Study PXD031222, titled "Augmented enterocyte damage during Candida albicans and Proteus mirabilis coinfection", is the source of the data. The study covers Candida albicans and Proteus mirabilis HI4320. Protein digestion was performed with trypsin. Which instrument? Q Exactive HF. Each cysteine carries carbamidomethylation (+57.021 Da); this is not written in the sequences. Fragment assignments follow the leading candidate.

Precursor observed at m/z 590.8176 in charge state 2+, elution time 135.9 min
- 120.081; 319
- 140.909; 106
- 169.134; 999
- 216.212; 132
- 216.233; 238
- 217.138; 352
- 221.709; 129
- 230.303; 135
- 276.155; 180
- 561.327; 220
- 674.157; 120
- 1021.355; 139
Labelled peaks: 276.16 = y(2) +EK; 561.33 = y(5) +TAI; 217.14 = a(2); 120.08 = imm. F
Putative peptide: LMDFITAIEK
Est. probability: 0.60
Other possibilities: none found